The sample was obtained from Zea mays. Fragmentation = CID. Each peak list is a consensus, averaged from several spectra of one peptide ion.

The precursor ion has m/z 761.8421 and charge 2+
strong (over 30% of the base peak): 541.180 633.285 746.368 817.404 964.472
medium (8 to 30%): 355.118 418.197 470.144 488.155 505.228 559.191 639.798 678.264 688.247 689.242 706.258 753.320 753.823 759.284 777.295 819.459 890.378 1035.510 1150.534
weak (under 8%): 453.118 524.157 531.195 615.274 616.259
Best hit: EDQDAFAIQSNER (prob. 99%)
Share of listed intensity explained: 93% | Cleavages seen: 9 of 12 | Stretches of unproven order: E1-D2, N11-R13
Ions assigned: y3 418.197, y4 505.228, y5 633.285, y6 746.368, y7 817.404, y8 964.472, y9 1035.510, y10 1150.534, y11^2+ 639.798, b4 488.155, b5 559.191, b6 706.258, b7 777.295, b8 890.378, y5-H2O 615.274, y5-NH3 616.259, b3-H2O 355.118, b4-H2O 470.144, b5-H2O 541.180, b6-H2O 688.247, b7-H2O 759.284, a5 531.195, a6 678.264, parent-NH3^2+ 753.320, b6-H2O iso1 689.242